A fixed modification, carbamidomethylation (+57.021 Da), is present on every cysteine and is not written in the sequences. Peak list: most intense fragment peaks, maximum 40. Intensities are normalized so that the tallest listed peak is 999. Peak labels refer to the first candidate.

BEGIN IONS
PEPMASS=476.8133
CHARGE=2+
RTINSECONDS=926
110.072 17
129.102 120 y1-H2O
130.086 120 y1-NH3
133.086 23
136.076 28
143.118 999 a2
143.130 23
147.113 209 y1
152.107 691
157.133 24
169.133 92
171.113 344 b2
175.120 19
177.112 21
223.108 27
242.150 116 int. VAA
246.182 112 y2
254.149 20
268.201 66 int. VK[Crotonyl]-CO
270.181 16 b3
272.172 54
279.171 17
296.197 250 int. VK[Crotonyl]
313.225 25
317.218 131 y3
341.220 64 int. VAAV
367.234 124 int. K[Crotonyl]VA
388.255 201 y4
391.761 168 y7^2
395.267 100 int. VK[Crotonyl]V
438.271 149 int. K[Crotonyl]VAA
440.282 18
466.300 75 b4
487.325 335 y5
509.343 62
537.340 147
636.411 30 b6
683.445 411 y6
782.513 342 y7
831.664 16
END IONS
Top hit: GIVK[Crotonyl]VAAVK
Conf.: 0.99
Mods: crotonylation on K4; Molecular formula: C45H81N11O11; Monoisotopic mass: 951.6117 Da; Error: +0.4 ppm; Share of listed intensity explained: 77%; Backbone bonds with an ion: 7 of 8; Order not fixed by the main ion series: G1-I2

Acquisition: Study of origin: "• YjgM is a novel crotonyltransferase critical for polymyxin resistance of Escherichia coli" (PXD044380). Organism(s): Escherichia coli. Peptides were generated by digestion with trypsin. Run on Q Exactive, fragmented with HCD.